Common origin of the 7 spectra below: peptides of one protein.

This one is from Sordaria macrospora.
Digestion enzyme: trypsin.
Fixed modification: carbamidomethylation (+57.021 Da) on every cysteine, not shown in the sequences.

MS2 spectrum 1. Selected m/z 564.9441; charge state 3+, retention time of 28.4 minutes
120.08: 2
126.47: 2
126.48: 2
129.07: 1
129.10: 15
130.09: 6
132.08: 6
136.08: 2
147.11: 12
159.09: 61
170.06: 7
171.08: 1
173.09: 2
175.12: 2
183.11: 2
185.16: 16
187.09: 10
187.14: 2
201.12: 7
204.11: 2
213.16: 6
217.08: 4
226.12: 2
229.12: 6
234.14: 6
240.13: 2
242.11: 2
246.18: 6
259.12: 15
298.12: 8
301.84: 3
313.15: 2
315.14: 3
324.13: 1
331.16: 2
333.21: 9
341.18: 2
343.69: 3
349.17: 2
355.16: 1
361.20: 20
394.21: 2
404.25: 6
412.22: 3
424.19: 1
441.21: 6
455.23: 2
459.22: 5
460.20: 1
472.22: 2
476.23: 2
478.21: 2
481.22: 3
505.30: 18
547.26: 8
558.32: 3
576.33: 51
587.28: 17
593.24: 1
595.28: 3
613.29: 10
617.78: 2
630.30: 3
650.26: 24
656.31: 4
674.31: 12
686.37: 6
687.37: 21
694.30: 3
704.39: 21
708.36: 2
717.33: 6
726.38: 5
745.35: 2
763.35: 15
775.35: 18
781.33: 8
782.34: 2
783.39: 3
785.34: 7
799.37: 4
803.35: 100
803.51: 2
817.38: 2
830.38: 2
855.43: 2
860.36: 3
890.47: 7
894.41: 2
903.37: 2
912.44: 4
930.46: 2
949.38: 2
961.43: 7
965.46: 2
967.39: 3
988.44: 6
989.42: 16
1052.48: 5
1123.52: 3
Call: TDRVN(deam)SEWQATASVK
Assignment confidence: very high
Ions assigned: y1-H2O+ = 129.10, y1-NH3+ = 130.09, y1+ = 147.11, W immonium = 159.09, AT internal = 173.09, b2+ = 217.08, y2+ = 246.18, WQ internal = 315.14, ATAS internal = 331.16, y3+ = 333.21, y7-H2O++ = 343.69, y4+ = 404.25, b4-NH3+ = 455.23, y5+ = 505.30, y6-H2O+ = 558.32, y6+ = 576.33, b5+ = 587.28, b6+ = 674.31, y7-NH3+ = 687.37, y7+ = 704.39, a7+ = 775.35, b7-H2O+ = 785.34, b7+ = 803.35, y8+ = 890.47, b8+ = 989.42

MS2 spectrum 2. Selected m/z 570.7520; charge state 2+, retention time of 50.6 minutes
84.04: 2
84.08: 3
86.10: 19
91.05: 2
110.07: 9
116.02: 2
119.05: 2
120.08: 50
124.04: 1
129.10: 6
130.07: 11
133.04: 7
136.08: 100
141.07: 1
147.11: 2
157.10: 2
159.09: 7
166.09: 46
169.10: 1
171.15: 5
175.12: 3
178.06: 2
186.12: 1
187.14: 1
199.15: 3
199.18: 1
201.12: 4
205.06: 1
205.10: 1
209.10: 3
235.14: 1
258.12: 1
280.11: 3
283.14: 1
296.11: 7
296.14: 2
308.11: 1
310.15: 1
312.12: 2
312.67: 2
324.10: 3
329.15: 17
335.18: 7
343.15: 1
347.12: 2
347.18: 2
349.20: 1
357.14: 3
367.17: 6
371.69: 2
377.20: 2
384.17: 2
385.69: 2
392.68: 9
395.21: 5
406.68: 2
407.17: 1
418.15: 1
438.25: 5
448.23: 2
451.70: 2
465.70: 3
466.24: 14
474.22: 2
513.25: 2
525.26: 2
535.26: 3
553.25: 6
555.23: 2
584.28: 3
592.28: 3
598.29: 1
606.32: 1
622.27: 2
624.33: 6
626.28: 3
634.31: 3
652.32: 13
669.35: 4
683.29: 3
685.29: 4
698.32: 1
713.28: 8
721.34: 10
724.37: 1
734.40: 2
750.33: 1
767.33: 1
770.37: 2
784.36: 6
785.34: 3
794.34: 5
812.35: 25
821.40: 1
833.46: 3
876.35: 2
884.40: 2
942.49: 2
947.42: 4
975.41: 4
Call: VGTHAWCYF
Assignment confidence: very high
Ions assigned: H immonium = 110.07, F immonium = 120.08, a2+ = 129.10, C(cam) immonium = 133.04, Y immonium = 136.08, b2+ = 157.10, W immonium = 159.09, y1+ = 166.09, HA internal = 209.10, AW internal = 258.12, CY-CO internal = 296.11, GTH internal = 296.14, THA internal = 310.15, CY internal = 324.10, y2+ = 329.15, WC internal = 347.12, GTHA internal = 367.17, b4-H2O+ = 377.20, b4+ = 395.21, b7++ = 406.68, AWC internal = 418.15, a5+ = 438.25, b5-H2O+ = 448.23, b5+ = 466.24, a6+ = 624.33, b6-H2O+ = 634.31, b6+ = 652.32, a7+ = 784.36, b7-H2O+ = 794.34, b7+ = 812.35, a8+ = 947.42, b8+ = 975.41

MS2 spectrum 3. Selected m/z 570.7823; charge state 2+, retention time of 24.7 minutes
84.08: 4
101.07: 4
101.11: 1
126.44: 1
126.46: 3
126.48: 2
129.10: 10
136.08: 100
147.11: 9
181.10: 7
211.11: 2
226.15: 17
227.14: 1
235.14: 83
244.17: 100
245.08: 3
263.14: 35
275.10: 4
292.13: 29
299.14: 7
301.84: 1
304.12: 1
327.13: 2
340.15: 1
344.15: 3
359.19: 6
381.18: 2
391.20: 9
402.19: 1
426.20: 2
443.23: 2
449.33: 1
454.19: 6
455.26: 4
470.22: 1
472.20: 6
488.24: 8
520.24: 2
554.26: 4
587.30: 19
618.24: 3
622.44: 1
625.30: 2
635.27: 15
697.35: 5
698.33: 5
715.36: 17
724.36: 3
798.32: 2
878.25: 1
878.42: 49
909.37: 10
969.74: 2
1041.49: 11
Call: VYYQVEDPK
Assignment confidence: very high
Ions assigned: K-NH3 immonium = 84.08, Q immonium = 101.07, K immonium = 101.11, y1-H2O+ = 129.10, Y immonium = 136.08, y1+ = 147.11, y2-H2O+ = 226.15, y2-NH3+ = 227.14, a2+ = 235.14, y2+ = 244.17, ED internal = 245.08, b2+ = 263.14, YQ internal = 292.13, YY-CO internal = 299.14, YY internal = 327.13, VED internal = 344.15, y3+ = 359.19, YQV internal = 391.20, b3+ = 426.20, y4-H2O+ = 470.22, QVED internal = 472.20, y4+ = 488.24, YQVE internal = 520.24, b4+ = 554.26, y5+ = 587.30, y6-H2O+ = 697.35, y6-NH3+ = 698.33, y6+ = 715.36, y7+ = 878.42, y8+ = 1041.49

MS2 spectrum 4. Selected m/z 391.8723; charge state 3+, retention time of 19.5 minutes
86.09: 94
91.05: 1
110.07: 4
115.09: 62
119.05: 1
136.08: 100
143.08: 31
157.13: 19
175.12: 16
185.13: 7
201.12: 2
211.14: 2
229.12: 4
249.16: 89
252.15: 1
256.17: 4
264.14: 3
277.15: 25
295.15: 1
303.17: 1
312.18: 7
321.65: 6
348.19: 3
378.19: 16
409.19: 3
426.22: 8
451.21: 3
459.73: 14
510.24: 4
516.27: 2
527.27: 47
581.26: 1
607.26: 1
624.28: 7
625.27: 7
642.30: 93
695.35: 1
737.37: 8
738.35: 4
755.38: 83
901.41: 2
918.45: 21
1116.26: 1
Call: AALYLDTNHR
Assignment confidence: very high
Ions assigned: L/I immonium = 86.09, H immonium = 110.07, a2+ = 115.09, Y immonium = 136.08, b2+ = 143.08, AL-CO internal = 157.13, y1+ = 175.12, AL internal = 185.13, LD-CO internal = 201.12, LD internal = 229.12, LY-CO internal = 249.16, b3+ = 256.17, y4++ = 264.14, LY internal = 277.15, y2-NH3+ = 295.15, y2+ = 312.18, y5++ = 321.65, ALY internal = 348.19, y6++ = 378.19, y3-NH3+ = 409.19, y3+ = 426.22, y7-NH3++ = 451.21, y7++ = 459.73, y4-NH3+ = 510.24, y8++ = 516.27, y4+ = 527.27, y5-H2O+ = 624.28, y5-NH3+ = 625.27, y5+ = 642.30, y6-H2O+ = 737.37, y6-NH3+ = 738.35, y6+ = 755.38, y7+ = 918.45

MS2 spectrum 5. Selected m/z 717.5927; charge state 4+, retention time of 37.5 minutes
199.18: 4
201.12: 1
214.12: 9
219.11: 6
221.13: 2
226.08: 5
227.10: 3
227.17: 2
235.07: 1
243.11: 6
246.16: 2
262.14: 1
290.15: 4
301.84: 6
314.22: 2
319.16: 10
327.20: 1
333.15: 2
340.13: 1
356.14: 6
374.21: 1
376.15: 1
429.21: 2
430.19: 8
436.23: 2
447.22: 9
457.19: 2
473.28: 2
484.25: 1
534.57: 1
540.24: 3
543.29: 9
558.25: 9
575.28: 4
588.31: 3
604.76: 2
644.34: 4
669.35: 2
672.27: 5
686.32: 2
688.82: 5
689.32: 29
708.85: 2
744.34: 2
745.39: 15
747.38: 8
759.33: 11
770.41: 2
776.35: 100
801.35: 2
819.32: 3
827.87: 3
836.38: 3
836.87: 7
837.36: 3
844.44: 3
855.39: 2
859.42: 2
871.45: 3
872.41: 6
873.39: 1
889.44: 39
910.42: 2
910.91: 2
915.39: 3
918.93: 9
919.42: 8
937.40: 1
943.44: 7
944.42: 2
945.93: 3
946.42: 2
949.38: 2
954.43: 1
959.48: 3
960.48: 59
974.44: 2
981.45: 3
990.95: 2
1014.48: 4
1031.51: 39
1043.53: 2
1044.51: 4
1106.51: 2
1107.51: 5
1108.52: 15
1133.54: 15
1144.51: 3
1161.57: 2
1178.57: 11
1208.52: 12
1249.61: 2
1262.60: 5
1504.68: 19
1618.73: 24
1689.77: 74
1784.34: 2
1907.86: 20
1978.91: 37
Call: GKKPEETTFDENQNAFAAISNQQGDK
Assignment confidence: very high
Ions assigned: IS internal = 201.12, AF internal = 219.11, PE internal = 227.10, NQ internal = 243.11, y2+ = 262.14, AFA internal = 290.15, b3+ = 314.22, y3+ = 319.16, NAF internal = 333.15, PEE internal = 356.14, y4-H2O+ = 429.21, y4-NH3+ = 430.19, b8++ = 436.23, y4+ = 447.22, PEET internal = 457.19, y5-NH3+ = 558.25, y5+ = 575.28, b6+ = 669.35, b12++ = 688.82, y6+ = 689.32, b13-NH3++ = 744.34, y7-NH3+ = 759.33, b7+ = 770.41, y7+ = 776.35, b14-NH3++ = 801.35, b15-H2O++ = 836.38, b15-NH3++ = 836.87, b8+ = 871.45, y8-NH3+ = 872.41, y8+ = 889.44, b16-NH3++ = 910.42, b16++ = 918.93, y9-NH3+ = 943.44, b17-NH3++ = 945.93, b17++ = 954.43, y9+ = 960.48, b18-NH3++ = 981.45, y10-NH3+ = 1014.48, y10+ = 1031.51, b10+ = 1133.54, y11-NH3+ = 1161.57, y11+ = 1178.57, y12+ = 1249.61, b11+ = 1262.60, b13+ = 1504.68, b14+ = 1618.73, b15+ = 1689.77, b17+ = 1907.86, b18+ = 1978.91

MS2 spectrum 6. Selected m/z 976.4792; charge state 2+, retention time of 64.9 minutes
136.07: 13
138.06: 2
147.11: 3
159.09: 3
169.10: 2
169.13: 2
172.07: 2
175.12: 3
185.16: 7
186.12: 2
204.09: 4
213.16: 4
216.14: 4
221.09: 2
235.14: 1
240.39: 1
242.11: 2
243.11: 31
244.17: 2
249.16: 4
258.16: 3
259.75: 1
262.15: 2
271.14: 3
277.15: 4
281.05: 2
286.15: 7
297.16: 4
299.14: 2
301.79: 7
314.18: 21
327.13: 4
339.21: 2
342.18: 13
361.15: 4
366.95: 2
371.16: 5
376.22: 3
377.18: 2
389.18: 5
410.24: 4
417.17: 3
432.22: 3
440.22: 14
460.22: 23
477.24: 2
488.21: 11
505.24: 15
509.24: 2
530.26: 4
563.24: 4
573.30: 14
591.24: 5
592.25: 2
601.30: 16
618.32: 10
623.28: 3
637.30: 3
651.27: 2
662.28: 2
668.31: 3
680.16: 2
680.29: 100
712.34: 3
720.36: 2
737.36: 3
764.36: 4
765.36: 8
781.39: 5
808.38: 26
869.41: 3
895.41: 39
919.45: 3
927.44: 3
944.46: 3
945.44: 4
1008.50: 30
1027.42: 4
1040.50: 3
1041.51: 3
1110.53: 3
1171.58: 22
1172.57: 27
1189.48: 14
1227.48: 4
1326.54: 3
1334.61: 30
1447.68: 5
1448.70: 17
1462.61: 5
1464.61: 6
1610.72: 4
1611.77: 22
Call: AGNVYLYYLSKPGSEGYA
Assignment confidence: very high
Ions assigned: GN internal = 172.07, SK internal = 216.14, GY internal = 221.09, PGS internal = 242.11, b3+ = 243.11, YL-CO internal = 249.16, GNV internal = 271.14, YL internal = 277.15, YY-CO internal = 299.14, a4+ = 314.18, YY internal = 327.13, b4+ = 342.18, PGSE internal = 371.16, VYL internal = 376.22, NVY internal = 377.18, YLY internal = 440.22, a5+ = 477.24, b5-NH3+ = 488.21, b5+ = 505.24, PGSEGY internal = 591.24, b6-NH3+ = 601.30, b6+ = 618.32, y7-H2O+ = 662.28, y7+ = 680.29, b7-NH3+ = 764.36, b7+ = 781.39, y8+ = 808.38, y9+ = 895.41, y10+ = 1008.50, b9-NH3+ = 1040.50, y12+ = 1334.61

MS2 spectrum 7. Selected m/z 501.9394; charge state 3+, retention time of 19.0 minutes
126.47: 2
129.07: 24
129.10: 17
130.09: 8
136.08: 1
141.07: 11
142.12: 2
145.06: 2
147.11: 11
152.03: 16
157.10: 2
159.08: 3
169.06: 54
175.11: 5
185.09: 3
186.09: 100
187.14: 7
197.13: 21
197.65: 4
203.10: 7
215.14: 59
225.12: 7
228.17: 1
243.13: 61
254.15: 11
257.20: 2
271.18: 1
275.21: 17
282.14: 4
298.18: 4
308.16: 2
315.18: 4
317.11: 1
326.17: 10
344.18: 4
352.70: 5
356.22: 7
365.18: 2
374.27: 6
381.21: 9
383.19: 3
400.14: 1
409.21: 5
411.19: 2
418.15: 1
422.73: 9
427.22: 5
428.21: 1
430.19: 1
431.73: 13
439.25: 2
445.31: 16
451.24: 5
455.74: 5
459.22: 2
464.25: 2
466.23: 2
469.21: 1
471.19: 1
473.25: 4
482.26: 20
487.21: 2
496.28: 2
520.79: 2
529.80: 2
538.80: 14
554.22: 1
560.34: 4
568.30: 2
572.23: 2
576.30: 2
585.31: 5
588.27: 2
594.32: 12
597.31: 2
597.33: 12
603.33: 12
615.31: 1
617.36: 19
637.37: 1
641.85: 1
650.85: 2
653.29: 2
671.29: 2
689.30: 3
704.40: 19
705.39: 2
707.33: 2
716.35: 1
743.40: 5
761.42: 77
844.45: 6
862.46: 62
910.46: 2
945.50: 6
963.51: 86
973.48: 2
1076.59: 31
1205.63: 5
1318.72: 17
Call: GQIEITTGSGDAVKK
Assignment confidence: very high
Ions assigned: y1-H2O+ = 129.10, y1-NH3+ = 130.09, TG-H2O internal = 141.07, GS internal = 145.06, y1+ = 147.11, TG internal = 159.08, b2-NH3+ = 169.06, TT-CO internal = 175.11, TT-H2O internal = 185.09, b2+ = 186.09, IT-CO internal = 187.14, IT-H2O internal = 197.13, TT internal = 203.10, IT internal = 215.14, IE-H2O internal = 225.12, VK internal = 228.17, IE internal = 243.13, y2-H2O+ = 257.20, a3+ = 271.18, y2+ = 275.21, b3-NH3+ = 282.14, GSGD internal = 317.11, EIT-H2O internal = 326.17, EIT internal = 344.18, y7++ = 352.70, IEI internal = 356.22, y3+ = 374.27, y8++ = 381.21, b4-NH3+ = 411.19, y9-H2O++ = 422.73, b4+ = 428.21, y9++ = 431.73, y4+ = 445.31, y10-H2O++ = 473.25, y10++ = 482.26, y11-H2O++ = 529.80, y11++ = 538.80, y5+ = 560.34, y12-H2O++ = 594.32, y12++ = 603.33, y6+ = 617.36, y13-H2O++ = 650.85, y7+ = 704.40, b7+ = 743.40, y8+ = 761.42, y9-H2O+ = 844.45, y9+ = 862.46, y10-H2O+ = 945.50, y10+ = 963.51, y11+ = 1076.59, y12+ = 1205.63, y13+ = 1318.72

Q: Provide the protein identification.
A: Fucose-specific lectin (SMACR_08704, A0A8S8ZP26).

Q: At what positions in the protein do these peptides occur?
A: GQIEITTGSGDAVKK (72-86), GKKPEETTFDENQNAFAAISNQQGDK (102-127), VGTHAWCYF (128-136), AALYLDTNHR (184-193), VYYQVEDPK (195-203), AGNVYLYYLSKPGSEGYA (240-257), TDRVNSEWQATASVK (262-276).

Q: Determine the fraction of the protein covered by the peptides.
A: Covered: 102 of 326 residues = 31%.